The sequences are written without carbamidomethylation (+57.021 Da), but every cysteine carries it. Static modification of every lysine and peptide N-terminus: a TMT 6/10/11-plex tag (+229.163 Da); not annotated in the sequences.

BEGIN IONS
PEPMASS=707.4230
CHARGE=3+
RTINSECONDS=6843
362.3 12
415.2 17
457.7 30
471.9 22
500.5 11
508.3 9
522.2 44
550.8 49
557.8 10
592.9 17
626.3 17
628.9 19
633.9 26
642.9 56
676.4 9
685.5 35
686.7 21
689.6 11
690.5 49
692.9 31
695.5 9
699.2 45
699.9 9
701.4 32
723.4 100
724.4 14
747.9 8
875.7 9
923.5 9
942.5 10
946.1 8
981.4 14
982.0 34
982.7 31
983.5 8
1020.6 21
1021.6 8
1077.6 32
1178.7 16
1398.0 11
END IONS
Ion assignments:
626.3	y6
723.4	y7
362.3	y7^2
923.5	y9
1020.6	y10
1077.6	y11
1178.7	y12
415.2	b4^2
942.5	b5
471.9	b5^2
522.2	b6^2
550.8	b7^2
642.9	b9^2
699.2	b10^2
747.9	b11^2
875.7	b14^2
633.9	b9-H2O^2
690.5	b10-H2O^2
701.4	parent-H2O^3
724.4	y7 isotope
1021.6	y10 isotope
Match: KGQGLTGPSLPPGTPVR - 0.99
Molecular formula: C89[13C]8H164N24[15N]2O26
Theoretical neutral mass: 2119.2519 Da
Share of listed intensity explained: 65%
Bonds covered: 9 of 16
Protein's organism: Rattus norvegicus
Neutral mass: 2119.247 Da

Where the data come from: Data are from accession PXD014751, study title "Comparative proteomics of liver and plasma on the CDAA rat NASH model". Origin (species): Rattus norvegicus. Conditions of this sample: strain: Han Wistar (RjHan:WI); time: 12 weeks on diet; diet: CDAA and CSAA animals mixed in one TMT plex. Digested with trypsin. Recorded with CID fragmentation (instrument: Orbitrap Fusion Lumos). The fragment scans are low resolution (about ±0.5 m/z).